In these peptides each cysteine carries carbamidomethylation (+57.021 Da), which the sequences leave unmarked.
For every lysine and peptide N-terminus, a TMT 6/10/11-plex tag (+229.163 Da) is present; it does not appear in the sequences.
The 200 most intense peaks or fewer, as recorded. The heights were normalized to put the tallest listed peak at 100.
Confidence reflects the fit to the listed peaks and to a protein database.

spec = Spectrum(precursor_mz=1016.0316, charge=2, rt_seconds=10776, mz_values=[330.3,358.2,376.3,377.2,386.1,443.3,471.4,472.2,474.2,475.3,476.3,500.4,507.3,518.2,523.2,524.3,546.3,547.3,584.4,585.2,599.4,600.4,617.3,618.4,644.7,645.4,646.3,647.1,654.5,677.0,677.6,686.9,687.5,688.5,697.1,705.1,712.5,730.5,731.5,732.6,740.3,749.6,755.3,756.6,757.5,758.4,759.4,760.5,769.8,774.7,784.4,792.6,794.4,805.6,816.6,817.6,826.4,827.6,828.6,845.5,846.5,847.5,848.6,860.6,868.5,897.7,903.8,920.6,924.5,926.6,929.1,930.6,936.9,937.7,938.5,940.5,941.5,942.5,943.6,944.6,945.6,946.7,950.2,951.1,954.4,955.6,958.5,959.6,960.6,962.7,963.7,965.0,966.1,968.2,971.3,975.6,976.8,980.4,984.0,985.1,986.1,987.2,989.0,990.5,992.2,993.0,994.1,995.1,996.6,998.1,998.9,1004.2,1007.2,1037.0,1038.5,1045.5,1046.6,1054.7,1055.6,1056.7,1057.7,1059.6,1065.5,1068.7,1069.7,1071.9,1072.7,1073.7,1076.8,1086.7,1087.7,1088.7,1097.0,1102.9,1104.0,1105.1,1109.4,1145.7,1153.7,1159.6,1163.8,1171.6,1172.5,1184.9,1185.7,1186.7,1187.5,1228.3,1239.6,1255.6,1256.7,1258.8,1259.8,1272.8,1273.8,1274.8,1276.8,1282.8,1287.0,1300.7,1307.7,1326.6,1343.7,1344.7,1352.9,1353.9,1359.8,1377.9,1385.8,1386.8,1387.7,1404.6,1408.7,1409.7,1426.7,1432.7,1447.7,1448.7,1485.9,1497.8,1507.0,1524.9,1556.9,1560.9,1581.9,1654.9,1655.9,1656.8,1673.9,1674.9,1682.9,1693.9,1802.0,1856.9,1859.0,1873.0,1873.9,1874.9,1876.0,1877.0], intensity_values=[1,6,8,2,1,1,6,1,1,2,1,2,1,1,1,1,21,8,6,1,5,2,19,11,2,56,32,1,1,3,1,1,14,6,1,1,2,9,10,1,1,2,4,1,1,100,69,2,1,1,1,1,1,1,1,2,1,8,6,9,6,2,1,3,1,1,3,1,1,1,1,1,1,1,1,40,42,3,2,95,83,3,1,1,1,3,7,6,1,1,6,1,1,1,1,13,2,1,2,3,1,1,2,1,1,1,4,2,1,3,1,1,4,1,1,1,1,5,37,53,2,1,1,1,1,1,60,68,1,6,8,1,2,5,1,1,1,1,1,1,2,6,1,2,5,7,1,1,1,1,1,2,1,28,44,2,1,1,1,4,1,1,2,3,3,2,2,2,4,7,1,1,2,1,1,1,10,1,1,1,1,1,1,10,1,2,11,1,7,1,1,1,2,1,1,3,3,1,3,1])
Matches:
#1 QLLFEDTSLTFGTSSR	90%
Modified residues: only the fixed ones; Calculated monoisotopic mass: 2030.0523 Da; Share of listed intensity explained: 14%; Source protein: PH-interacting protein (PHIP, Q8WWQ0); Neutral mass: 2030.049 Da
Peak assignments: 358.2 [b1] | 471.4 [b2] | 472.2 [b2 13C] | 584.4 [b3] | 731.5 [b4] | 732.6 [b4 13C] | 755.3 [y7] | 860.6 [b5] | 955.6 [y9] | 958.5 [b6-NH3] | 975.6 [b6] | 976.8 [b6 13C] | 1007.2 [p-H2O++] | 1056.7 [y10] | 1057.7 [y10 13C] | 1171.6 [y11] | 1172.5 [y11 13C] | 1258.8 [b9-H2O] | 1300.7 [y12] | 1447.7 [y13] | 1448.7 [y13 13C] | 1560.9 [y14] | 1654.9 [a13] | 1655.9 [y15-H2O] | 1656.8 [y15-H2O 13C] | 1673.9 [y15] | 1674.9 [y15 13C]

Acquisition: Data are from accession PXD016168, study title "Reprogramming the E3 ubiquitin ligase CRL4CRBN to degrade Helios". The material is from Homo sapiens. Sample details: run type: fraction series; strain: Jurkat; material: cells; health: T-cell acute lymphoblastic leukemia cell line; time: 4 hours; tmt channels: vehicle (DMSO) x3, ALV1 1 µM, ALV2 1 µM; fraction: 19. Proteins were digested with trypsin. The fragmentation method was CID, and the measurements were made on Orbitrap Fusion Lumos. Expect fragment mass errors of up to 0.5 m/z.